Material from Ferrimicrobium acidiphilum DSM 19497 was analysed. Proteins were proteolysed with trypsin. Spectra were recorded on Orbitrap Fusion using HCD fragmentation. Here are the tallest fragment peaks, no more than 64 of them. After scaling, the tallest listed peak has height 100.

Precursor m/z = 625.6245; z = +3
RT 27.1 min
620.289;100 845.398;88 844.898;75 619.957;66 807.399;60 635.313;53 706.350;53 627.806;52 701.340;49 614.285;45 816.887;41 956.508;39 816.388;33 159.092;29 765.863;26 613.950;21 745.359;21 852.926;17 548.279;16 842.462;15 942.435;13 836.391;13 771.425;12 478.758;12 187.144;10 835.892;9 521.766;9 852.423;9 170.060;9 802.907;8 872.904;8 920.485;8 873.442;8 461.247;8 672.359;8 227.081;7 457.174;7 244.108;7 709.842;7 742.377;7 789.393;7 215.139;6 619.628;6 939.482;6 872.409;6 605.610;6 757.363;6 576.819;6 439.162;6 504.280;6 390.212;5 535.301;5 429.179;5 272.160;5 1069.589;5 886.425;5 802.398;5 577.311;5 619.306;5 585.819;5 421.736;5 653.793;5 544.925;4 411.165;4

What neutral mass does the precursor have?
The expression (m/z − 1.00728) × 3 evaluates to 1873.852 Da.

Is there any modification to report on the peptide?
None.

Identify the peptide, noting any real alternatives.
WGTEFPDRHNMESLR [almost certain, 99%]

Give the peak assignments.
159.092 = Imm-W, 244.108 = b2, 504.280 = y4, 521.766 = y8²⁺, 619.628 = p-H2O³⁺, 619.957 = p-NH3³⁺, 620.289 = internal-PDRHN, 627.806 = y10²⁺, 701.340 = y11²⁺, 765.863 = y12²⁺, 816.388 = y13²⁺, 816.887 = y13²⁺ isotope, 835.892 = y14-H2O²⁺, 836.391 = y14-NH3²⁺, 844.898 = y14²⁺, 845.398 = y14²⁺ isotope, 886.425 = y7
Probably mixed in: TIKVDDVANLTASSASQR (3+, m/z 626.00): 215.139 = b2, 390.212 = y3, 461.247 = y4, 548.279 = y5, 635.313 = y6, 672.359 = b6, 706.350 = y7, 771.425 = b7, 807.399 = y8, 842.462 = b8, 920.485 = y9, 956.508 = b9, 1069.589 = b10